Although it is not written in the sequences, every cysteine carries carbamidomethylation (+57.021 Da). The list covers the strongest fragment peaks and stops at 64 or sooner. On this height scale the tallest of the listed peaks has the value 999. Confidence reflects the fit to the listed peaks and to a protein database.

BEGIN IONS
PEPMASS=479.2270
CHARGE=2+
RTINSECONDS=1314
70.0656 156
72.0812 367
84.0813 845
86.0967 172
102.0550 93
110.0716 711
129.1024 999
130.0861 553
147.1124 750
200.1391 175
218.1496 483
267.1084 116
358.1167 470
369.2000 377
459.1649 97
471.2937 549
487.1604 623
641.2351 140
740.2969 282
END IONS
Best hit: M(+15.99)GH(+15.99)EPGVAK, probability 0.60
Neutral mass: 956.439 Da
Identified fragments: 129.1024 is y1-H2O; 84.0813 is imm(K-NH3); 147.1124 is y1; 110.0716 is imm(H); 487.1604 is b4; 130.0861 is y1-NH3; 471.2937 is y5; 218.1496 is y2; 358.1167 is b3; 72.0812 is imm(V); 740.2969 is b7; 200.1391 is y2-H2O; 70.0656 is imm(P); 641.2351 is b6; 459.1649 is a4; 102.0550 is imm(E)

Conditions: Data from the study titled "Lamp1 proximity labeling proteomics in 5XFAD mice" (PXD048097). The sample was prepared from Mus musculus. Conditions of this sample: treatment: proximity labeling with Lamp1 bait. Digested with trypsin. Precursors were fragmented using HCD; instrument: Q Exactive.